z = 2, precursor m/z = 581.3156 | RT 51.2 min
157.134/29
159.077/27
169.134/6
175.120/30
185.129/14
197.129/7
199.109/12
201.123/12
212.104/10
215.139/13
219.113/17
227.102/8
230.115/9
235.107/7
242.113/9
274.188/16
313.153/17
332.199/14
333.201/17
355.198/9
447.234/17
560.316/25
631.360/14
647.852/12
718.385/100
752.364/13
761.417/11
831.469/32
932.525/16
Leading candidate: ASATLSALSGQR (0.99)
Calculated mass: 1160.6149 Da | Mass error: +1.5 ppm | Share of listed intensity explained: 71% | Bond coverage: 8 of 11 | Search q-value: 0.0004 | Neutral mass: 1160.617 Da | Order not fixed by the main ion series: A1-S2, S9-Q11
Explained peaks: y7 718.385 | y8 831.469 | y1 175.120 | internal-AL-28 157.134 | b2 159.077 | y5 560.316 | b4-18 313.153 | y4 447.234 | y9 932.525 | y6 631.360 | internal-AL 185.129 | internal-TL 215.139 | internal-LS 201.123 | b3-18 212.104 | b3 230.115 | internal-TL-18 197.129

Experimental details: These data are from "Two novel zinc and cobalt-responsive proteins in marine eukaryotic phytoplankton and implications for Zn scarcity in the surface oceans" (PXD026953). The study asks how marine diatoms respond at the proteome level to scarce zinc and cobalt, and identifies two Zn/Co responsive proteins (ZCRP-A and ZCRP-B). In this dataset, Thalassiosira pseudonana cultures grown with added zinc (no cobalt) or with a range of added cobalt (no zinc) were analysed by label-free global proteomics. The sample: organism: Thalassiosira pseudonana; strain: CCMP1335; material: whole cells; treatment: cobalt added (no zinc); time: log phase; medium: EDTA-buffered trace metal seawater medium. Proteolysis: trypsin. Tandem mass spectra were obtained on Q Exactive.